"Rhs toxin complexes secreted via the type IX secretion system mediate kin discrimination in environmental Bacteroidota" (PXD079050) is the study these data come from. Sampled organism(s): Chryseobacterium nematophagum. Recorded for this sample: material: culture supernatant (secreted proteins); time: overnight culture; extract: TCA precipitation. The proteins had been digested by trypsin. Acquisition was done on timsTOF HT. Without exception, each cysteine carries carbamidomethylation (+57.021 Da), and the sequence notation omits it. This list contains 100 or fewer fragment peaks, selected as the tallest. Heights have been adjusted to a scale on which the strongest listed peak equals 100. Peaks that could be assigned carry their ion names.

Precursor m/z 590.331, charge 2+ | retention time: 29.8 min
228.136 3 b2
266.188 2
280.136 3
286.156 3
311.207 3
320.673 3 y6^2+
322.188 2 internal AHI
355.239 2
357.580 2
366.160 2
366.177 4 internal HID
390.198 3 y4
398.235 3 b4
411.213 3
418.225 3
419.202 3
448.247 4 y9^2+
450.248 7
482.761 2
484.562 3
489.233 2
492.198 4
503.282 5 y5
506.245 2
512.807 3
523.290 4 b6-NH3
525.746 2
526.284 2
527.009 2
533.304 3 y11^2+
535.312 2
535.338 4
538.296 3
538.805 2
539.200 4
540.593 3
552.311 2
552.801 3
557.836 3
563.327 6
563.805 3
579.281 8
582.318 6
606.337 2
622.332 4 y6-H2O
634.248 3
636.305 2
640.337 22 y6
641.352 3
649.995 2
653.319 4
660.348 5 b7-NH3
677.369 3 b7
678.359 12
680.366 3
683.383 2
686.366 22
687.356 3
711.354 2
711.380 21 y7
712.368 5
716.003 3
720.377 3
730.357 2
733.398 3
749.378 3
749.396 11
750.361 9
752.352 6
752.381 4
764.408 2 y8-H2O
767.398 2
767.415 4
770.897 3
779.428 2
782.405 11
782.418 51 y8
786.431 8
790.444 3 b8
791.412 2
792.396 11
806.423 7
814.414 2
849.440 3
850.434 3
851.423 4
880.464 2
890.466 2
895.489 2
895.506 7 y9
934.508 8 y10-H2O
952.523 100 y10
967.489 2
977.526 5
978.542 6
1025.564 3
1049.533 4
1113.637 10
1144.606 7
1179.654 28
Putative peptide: NIGIAAHIDAGK (confidence 0.99)
Bond coverage: 8 of 11
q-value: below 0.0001
From protein: Elongation factor G (fusA, A0A3M7LG00)
Protein positions: 10-21